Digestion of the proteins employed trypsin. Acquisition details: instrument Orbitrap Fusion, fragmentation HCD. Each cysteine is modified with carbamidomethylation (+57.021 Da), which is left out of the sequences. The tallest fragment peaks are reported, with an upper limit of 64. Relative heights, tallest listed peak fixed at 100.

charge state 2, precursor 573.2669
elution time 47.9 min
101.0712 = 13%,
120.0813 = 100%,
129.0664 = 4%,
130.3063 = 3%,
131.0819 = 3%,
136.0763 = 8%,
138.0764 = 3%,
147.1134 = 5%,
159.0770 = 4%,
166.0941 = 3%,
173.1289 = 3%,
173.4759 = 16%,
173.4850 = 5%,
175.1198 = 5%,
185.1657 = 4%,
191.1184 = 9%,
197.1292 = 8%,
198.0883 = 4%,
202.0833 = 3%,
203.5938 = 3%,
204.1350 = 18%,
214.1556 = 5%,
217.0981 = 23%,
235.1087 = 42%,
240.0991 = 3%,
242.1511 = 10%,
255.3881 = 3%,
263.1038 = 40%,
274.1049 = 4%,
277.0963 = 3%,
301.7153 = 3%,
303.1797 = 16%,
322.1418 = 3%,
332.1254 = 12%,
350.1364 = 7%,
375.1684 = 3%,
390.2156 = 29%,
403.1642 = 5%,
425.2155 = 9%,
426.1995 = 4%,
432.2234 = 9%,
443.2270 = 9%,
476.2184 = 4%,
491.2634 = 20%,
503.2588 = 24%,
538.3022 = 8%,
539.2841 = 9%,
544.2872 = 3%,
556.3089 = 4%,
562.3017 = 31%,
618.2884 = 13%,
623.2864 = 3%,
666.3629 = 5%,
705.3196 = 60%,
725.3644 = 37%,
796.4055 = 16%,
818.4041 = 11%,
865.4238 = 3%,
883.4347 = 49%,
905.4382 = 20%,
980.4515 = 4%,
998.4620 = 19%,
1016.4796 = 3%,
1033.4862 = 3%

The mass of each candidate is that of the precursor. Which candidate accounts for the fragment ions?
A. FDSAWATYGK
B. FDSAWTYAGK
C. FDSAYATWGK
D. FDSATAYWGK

Chosen: C (FDSAYATWGK). For the b and y ions, the match counts are 9 for A, 9 for B, 11 for C and 9 for D.

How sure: 99%
Annotation: 120.0813 (immonium F); 131.0819 (internal-SA-CO); 136.0763 (immonium Y); 147.1134 (y(1)); 159.0770 (internal-SA); 204.1350 (y(2)); 235.1087 (a(2)); 263.1038 (b(2)); 274.1049 (internal-DSA); 322.1418 (a(3)); 332.1254 (b(3)-H2O); 350.1364 (b(3)); 390.2156 (y(3)); 403.1642 (b(4)-H2O); 491.2634 (y(4)); 544.2872 (y(5)-H2O); 562.3017 (y(5)); 725.3644 (y(6)); 796.4055 (y(7)); 865.4238 (y(8)-H2O); 883.4347 (y(8)); 980.4515 (y(9)-H2O); 998.4620 (y(9))
Another precursor seems to contribute: QISNLQQSISDAEQR (3+, m/z 572.96): 175.1198 (y(1)); 242.1511 (b(2)); 303.1797 (y(2)); 432.2234 (y(3)); 443.2270 (b(4)); 503.2588 (y(4)); 556.3089 (b(5)); 618.2884 (y(5)); 705.3196 (y(6)); 818.4041 (y(7)); 905.4382 (y(8))